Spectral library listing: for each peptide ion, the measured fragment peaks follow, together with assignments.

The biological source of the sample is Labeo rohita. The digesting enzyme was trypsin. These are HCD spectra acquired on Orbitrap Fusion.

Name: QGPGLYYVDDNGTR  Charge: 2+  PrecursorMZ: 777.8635
101.070 115 a1+
120.079 103
129.101 216
136.074 139 immonium Y
147.111 134
155.080 134 internal GP
168.075 90 b2-H2O+
173.472 588
175.117 187 y1+
185.163 231
186.086 82 b2+
213.158 86
242.148 74
247.072 108
257.159 179
260.195 155
266.112 121 b3-NH3+
268.164 107 internal PGL
272.068 71
275.168 73
289.094 91
295.137 164
297.190 93
323.133 382 b4-NH3+
331.232 141
341.217 76
360.156 177
387.130 119
408.222 285
418.264 301
419.135 89
422.236 88
429.178 122
436.217 257 b5-NH3+
447.229 280 y4+
500.215 381
518.226 190
531.347 80
562.255 178 y5+
599.279 97 b6-NH3+
607.315 113
631.309 97
662.390 80
663.298 144
677.282 303 y6+
685.321 203 y12++
708.366 175
768.856 617 precursor-H2O++
837.407 175
908.448 378
939.413 832 y8+
965.979 84
976.514 155
1022.984 113
1023.485 218
1055.515 250
1102.475 999 y9+
1215.544 428
1272.581 142 y11+
1311.641 87
1326.580 102
1343.599 102
1369.632 129 y12+
1370.654 86
Conf.: near certain